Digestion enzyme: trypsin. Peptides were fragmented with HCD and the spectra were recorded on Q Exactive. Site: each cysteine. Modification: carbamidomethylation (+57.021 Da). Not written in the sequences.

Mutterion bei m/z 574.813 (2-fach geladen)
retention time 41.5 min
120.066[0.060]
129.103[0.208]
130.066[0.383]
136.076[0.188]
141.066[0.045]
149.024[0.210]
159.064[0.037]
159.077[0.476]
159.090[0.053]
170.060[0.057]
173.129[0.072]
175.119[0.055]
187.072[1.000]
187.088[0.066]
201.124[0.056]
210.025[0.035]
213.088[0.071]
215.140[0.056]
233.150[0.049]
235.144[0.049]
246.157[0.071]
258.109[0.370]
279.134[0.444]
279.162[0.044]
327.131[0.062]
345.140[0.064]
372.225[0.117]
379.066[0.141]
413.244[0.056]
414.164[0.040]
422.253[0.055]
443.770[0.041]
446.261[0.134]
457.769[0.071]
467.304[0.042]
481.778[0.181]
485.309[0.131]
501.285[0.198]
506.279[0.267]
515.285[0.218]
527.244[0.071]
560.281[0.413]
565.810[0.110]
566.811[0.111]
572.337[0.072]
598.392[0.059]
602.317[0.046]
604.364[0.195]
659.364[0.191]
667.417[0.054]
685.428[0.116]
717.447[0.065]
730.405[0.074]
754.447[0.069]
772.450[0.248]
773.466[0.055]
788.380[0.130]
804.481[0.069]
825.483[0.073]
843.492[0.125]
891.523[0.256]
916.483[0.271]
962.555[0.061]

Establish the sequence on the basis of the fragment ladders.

Precursor record: m/z 574.813 | charge 2+ | neutral mass 1147.611 Da.

y ladder as read from the C-terminus, with water plus a proton (19.018) as the base:
y1 120.066: +101.048 = T
y2 233.150: +113.084 = L/I
y? 604.364: +371.214 = an unassigned stretch
y? 717.447: +113.083 = L/I
y? 804.481: +87.034 = S
y? 891.523: +87.042 = S
y? 962.555: +71.032 = A
Subtracting the last y ion from MH+: 186.06 = perhaps W, or A + D, or E + G (order unknown)

b ladder from the N-terminus, baseline proton = 1.007:
b? 187.072: +186.065 = perhaps W, or A + D, or E + G (order unknown)
b? 258.109: +71.037 = A
b? 345.140: +87.031 = S
b? 788.380: +443.240 = an unassigned stretch
b? 916.483: +128.103 = K
Gap between the last b ion and the whole peptide (MH+, less water): 214.13 = perhaps L/I + T (order unknown)

Between the cleavages of b 788.380 and y 604.364, by the precursor mass: 243.12 = perhaps D + K, or G + W, or R + S (order unknown)

So far the sequence reads <gap 186.065>ASSL<gap 243.12>KLT, with masses in place of the unread parts. I and L are not distinguished.

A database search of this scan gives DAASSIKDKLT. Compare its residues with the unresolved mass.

DA weighs 186.064, for the gap of 186.065.
KD weighs 243.122, for the gap of 243.12.
Total: 1147.608 Da calculated, 1147.611 Da from the precursor.

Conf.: very strong, 99%
Peak assignments: y1 = 120.066, a2 = 159.077, internal SI-CO = 173.129, b2 = 187.072, internal SI = 201.124, y2-H2O = 215.140, y2 = 233.150, b3 = 258.109, b4-H2O = 327.131, b4 = 345.140, internal KDK = 372.225, b5-H2O = 414.164, y8++ = 446.261, y9++ = 481.778, internal IKDK = 485.309, b10-H2O++ = 506.279, b10++ = 515.285, b6-H2O = 527.244, prec-H2O++ = 565.810, y5 = 604.364, y6 = 717.447, b8 = 788.380, y7 = 804.481, y8 = 891.523, b9 = 916.483, y9 = 962.555